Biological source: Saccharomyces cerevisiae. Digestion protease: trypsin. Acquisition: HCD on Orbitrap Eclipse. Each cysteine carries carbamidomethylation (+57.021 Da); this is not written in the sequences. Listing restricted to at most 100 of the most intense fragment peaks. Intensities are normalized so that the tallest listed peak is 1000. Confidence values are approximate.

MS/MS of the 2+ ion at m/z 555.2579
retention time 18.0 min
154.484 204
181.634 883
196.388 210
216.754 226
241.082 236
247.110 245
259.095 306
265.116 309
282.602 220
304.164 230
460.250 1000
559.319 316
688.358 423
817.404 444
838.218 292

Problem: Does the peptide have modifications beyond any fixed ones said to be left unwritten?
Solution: No.

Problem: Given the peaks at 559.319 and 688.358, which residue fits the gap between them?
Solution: Spacing 129.039 -> glutamate (E), residue mass 129.043.

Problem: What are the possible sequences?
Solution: {"EYEEVGVER": 0.99}

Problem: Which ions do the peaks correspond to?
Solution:
265.116,a2
304.164,y2
460.250,y4
559.319,y5
688.358,y6
817.404,y7

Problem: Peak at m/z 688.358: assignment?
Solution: The m/z 688.358 peak is y6, meaning the last 6 residues (EVGVER), charge 1+.

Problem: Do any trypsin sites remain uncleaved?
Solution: None.

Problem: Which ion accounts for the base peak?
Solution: You are looking at y4 at m/z 460.250, which corresponds to the last 4 residues (GVER), charge 1+.